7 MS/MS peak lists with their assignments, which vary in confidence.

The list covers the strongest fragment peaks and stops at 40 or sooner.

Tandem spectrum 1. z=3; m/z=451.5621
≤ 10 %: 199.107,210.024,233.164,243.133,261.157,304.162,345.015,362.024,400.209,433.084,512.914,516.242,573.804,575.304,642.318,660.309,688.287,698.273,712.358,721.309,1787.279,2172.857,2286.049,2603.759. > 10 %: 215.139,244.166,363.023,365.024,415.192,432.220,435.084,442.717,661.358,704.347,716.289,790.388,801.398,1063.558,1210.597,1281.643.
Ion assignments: 1210.597 [y10]; 1281.643 [y11]; 1063.558 [y9]; 721.309 [b7]
Putative IDs:
- AAM[Oxidation]TSKDD[Carbamidomethyl]SILK (very weak)
- AAM[Oxidation]TSKD[Carbamidomethyl]DSILK (very weak)
The doubt is over which residue is modified.

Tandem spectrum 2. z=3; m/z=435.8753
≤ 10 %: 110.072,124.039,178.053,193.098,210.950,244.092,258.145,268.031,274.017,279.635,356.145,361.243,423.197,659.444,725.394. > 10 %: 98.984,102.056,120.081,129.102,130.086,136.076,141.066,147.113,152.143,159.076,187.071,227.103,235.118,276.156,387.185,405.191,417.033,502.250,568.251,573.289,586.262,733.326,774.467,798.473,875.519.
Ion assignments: 502.250 [y4]; 120.081 [F immonium]; 136.076 [Y immonium]; 129.102 [y1-H2O]; 147.113 [y1]; 586.262 [b5]; 573.289 [y5]; 568.251 [b5-H2O]; 276.156 [y2]; 130.086 [y1-NH3]; 733.326 [b6]; 235.118 [b2]; 405.191 [y3]; 102.056 [E immonium]; 227.103 [PE internal]; 387.185 [y3-H2O]; 258.145 [y2-H2O]; 356.145 [PEE internal]; 110.072 [H immonium]; 423.197 [b4]
Putative IDs:
- PHTSYFAPEEK (very strong)

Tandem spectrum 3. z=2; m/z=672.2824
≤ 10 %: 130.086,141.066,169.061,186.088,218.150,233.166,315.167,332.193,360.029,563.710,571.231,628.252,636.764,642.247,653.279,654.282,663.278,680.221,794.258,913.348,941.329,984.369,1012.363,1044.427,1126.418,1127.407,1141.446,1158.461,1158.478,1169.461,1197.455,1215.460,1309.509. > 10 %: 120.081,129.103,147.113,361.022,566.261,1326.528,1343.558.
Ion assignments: 1343.558 [parent]; 129.103 [y1-H2O]; 147.113 [y1]; 120.081 [F immonium]; 186.088 [b2]; 218.150 [y2]; 1126.418 [b10]; 1169.461 [a11]; 1158.478 [y10]; 636.764 [y11^2+]; 130.086 [y1-NH3]; 332.193 [y3]; 1044.427 [y9]; 663.278 [parent-H2O^2+]; 1141.446 [y10-NH3]; 1012.363 [b9]; 680.221 [b6]; 628.252 [y11-NH3^2+]; 1197.455 [b11]; 169.061 [b2-NH3]; 941.329 [b8]; 571.231 [y10-NH3^2+]; 794.258 [b7]; 913.348 [y8-NH3]; 315.167 [y3-NH3]
Putative IDs:
- ANNNEDNFANAK, carrying a sodium ion in place of a proton (+21.982 Da) at an undetermined site (strong)

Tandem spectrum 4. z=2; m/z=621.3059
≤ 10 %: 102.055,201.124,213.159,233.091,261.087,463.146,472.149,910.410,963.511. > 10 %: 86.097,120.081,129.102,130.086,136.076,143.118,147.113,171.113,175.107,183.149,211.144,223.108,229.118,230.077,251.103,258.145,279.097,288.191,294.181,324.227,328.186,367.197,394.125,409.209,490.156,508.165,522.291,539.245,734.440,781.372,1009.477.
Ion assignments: 294.181 [y2]; 136.076 [Y immonium]; 86.097 [L/I immonium]; 409.209 [y3]; 279.097 [b2]; 522.291 [y4]; 147.113 [y1]; 394.125 [b3]; 251.103 [a2]; 129.102 [y1-H2O]; 120.081 [F immonium]; 490.156 [b4-H2O]; 508.165 [b4]; 734.440 [y6]; 130.086 [y1-NH3]; 230.077 [DN internal]; 229.118 [ID internal]; 328.186 [VID internal]; 201.124 [ID-CO internal]; 213.159 [IV internal]; 261.087 [b2-H2O]; 963.511 [y8]
Putative IDs:
- [Formyl]-SYDNIVIDFK (moderate)
- S[Formyl]YDNIVIDFK (very weak)
The doubt is over which residue is modified.

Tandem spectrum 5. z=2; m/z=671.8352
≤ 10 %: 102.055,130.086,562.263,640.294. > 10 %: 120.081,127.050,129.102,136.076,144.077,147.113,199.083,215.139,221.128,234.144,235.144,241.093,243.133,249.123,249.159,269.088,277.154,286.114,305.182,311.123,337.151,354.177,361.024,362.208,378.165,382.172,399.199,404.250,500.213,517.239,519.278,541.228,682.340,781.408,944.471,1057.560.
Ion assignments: 286.114 [b2]; 944.471 [y8]; 781.408 [y7]; 682.340 [y6]; 136.076 [Y immonium]; 269.088 [b2-NH3]; 1057.560 [y9]; 382.172 [b3-NH3]; 305.182 [y3]; 404.250 [y4]; 399.199 [b3]; 277.154 [LY internal]; 519.278 [y5]; 144.077 [a1]; 129.102 [y1-H2O]; 378.165 [VYD internal]; 147.113 [y1]; 249.159 [LY-CO internal]; 234.144 [y2]; 541.228 [YVYD internal]; 130.086 [y1-NH3]; 562.263 [b4]
Putative IDs:
- [Carbamidomethyl]-NNLYVYDVASK (weak)

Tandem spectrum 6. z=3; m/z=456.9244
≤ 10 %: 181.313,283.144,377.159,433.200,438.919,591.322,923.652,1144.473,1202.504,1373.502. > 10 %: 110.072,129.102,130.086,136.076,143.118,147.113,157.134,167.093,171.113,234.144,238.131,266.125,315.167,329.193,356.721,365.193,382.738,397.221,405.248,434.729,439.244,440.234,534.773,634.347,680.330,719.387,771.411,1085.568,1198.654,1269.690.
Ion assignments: 1085.568 [y9]; 129.102 [y1-H2O]; 1269.690 [y11]; 1198.654 [y10]; 143.118 [a2]; 147.113 [y1]; 171.113 [b2]; 771.411 [y6]; 534.773 [y9-NH3^2+]; 130.086 [y1-NH3]; 110.072 [H immonium]; 634.347 [y5]; 315.167 [ISN internal]; 365.193 [NLH internal]; 591.322 [y10-NH3^2+]
Putative IDs:
- VAISNLHSNTK[Carbamidomethyl]K (weak)
- VAISNLH[Carbamidomethyl]SNTKK (very weak)
The doubt is over which residue is modified.

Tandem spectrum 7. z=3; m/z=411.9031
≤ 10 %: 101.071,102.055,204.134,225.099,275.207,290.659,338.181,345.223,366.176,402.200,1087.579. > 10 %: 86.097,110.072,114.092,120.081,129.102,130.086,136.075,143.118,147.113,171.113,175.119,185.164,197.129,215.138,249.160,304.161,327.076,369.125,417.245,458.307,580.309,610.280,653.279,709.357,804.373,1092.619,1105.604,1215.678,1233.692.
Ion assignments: -
Putative IDs: unknown

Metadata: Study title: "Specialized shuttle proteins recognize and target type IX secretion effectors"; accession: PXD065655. Derived from Flavobacterium johnsoniae. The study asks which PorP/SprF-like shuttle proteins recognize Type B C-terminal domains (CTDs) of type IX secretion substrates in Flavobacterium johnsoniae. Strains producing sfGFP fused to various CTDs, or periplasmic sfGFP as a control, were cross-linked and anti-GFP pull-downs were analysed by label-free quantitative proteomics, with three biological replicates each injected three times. Proteins were subjected to digestion with trypsin. The measurements were made on Q Exactive Plus. Fragment m/z values are singly charged equivalents where a charge could be assigned, and as recorded otherwise.